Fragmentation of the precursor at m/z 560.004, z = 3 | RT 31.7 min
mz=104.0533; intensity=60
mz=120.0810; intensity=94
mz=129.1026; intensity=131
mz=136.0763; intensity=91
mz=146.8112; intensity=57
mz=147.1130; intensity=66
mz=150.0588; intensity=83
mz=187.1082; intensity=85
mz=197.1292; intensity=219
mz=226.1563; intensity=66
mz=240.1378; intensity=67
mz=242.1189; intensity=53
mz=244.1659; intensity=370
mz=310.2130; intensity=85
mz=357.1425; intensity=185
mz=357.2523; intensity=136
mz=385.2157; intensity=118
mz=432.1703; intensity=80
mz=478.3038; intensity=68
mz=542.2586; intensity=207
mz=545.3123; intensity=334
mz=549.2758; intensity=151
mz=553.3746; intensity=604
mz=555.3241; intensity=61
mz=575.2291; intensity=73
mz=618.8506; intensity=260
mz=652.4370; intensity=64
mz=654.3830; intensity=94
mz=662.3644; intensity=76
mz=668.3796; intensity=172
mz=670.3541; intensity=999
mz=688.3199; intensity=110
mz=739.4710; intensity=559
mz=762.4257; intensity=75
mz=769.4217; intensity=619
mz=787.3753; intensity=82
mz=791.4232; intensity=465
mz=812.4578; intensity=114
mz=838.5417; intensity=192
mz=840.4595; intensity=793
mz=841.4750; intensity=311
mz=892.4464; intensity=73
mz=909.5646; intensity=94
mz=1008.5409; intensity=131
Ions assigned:
  120.0810 b2-NH3²⁺
  129.1026 y1-H2O
  147.1130 y1
  187.1082 int. VS
  197.1292 int. VP
  226.1563 y2-H2O
  244.1659 y2
  310.2130 int. PVL
  357.2523 y3
  385.2157 b3
  553.3746 y5
  555.3241 b5
  652.4370 y6
  670.3541 b6
  739.4710 y7
  769.4217 b7
  812.4578 a8
  838.5417 y8
  840.4595 b8
  1008.5409 b10-H2O
What it could be:
#1 RVEIGDVAVSVPVLPK (confidence 99%)
PTMs: none
Formula: C76H132N20O22
Theoretical neutral mass: 1676.9825 Da

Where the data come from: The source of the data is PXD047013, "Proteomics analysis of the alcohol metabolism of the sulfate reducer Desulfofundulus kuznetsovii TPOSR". The sample was sourced from Desulfofundulus sp. TPOSR. Conditions of this sample: strain: TPOSR (DSM 110707); genome: GCF_011393055.1; material: cells; treatment: methanol (20 mM) as electron donor; time: mid-exponential phase. Protease for the digest: trypsin. Instrument = Orbitrap Exploris 480; fragmentation = HCD.